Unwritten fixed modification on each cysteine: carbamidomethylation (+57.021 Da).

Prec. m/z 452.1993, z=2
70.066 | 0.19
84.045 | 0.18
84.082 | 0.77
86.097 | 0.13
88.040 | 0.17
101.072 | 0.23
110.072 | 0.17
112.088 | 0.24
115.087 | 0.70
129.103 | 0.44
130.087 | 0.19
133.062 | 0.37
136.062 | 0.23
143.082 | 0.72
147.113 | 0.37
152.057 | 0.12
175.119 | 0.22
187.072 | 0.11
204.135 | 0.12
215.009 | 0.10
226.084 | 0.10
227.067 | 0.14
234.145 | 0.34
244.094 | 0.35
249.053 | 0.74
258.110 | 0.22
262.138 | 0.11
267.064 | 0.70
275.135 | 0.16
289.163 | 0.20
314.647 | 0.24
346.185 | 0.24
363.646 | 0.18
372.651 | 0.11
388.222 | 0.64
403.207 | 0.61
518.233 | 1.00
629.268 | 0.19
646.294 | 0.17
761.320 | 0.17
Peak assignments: 84.05: imm. Q-NH3; 88.04: imm. D; 101.07: imm. Q; 112.09: imm. R-NH3; 115.09: a2; 143.08: b2; 175.12: y1; 258.11: b3; 289.16: y3; 346.19: y4; 372.65: y8-NH3(2+); 403.21: y5; 518.23: y6; 629.27: y7-NH3; 646.29: y7; 761.32: y8
Possible peptides: {"AADQN(+0.98)GGGGR": "99%"}
Modifications: deamidation on N5
Monoisotopic mass: 902.3842 Da
Precursor error: -0.2 ppm
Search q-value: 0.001
Organism: Homo sapiens
Precursor neutral mass: 902.384 Da
Residues whose order the peaks leave open: none

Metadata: The biological material was derived from Homo sapiens. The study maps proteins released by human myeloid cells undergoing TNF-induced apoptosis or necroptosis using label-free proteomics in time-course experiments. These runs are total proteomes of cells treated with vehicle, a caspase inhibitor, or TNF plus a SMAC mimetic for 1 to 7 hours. Urea denaturation and sonication, DTT reduction, iodoacetamide alkylation, LysC/trypsin overnight digestion, C18 StageTip cleanup; label-free LC-MS/MS on Orbitrap instruments. Digestion was done with trypsin. Fragmented by HCD.